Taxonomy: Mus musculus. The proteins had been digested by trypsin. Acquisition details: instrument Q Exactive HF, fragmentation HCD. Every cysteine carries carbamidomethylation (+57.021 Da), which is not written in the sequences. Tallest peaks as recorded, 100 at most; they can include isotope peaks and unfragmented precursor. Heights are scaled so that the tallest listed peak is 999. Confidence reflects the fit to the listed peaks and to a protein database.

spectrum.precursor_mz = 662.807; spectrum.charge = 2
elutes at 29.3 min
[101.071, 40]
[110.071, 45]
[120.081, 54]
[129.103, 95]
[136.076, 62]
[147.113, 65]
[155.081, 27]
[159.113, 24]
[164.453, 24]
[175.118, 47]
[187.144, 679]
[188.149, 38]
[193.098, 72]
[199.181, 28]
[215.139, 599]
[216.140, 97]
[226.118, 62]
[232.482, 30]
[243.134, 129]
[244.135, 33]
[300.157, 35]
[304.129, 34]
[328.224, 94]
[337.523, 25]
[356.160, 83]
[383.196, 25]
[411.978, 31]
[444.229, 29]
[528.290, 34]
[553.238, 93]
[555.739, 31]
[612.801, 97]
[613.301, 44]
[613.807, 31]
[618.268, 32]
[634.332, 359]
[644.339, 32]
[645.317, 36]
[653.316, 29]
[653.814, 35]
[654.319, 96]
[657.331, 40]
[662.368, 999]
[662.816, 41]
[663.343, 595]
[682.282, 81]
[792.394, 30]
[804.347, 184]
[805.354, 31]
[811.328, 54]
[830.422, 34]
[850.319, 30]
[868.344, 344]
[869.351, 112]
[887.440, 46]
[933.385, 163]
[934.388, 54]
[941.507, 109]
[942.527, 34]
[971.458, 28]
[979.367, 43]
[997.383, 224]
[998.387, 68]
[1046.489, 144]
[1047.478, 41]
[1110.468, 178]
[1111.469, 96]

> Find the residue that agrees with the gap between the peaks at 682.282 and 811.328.
The two peaks differ by 129.046; this matches glutamate (E), residue mass 129.043.

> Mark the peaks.
553.24 y5
682.28 y6
811.33 y7
868.34 y8
997.38 y9
1110.47 y10
555.74 y10^2
215.14 b2
328.22 b3
804.35 y8-64
933.39 y9-64
979.37 y9-18
187.14 a2
243.13 internal-LE
300.16 internal-LEG
188.15 a2+i
244.14 internal-LE+i
805.35 y8-64+i
869.35 y8+i
934.39 y9-64+i
998.39 y9+i
1111.47 y10+i

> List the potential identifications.
TLLEGEESRM[+15.9949]SG (prob. 99%)

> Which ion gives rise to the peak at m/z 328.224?
m/z 328.224 = b3; the first 3 residues (TLL), charge 1+.

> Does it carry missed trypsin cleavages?
Missed sites: 1, after R9.

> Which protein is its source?
Keratin, type II cytoskeletal 1 (KRT1, P04264, Homo sapiens), residues 484 to 495.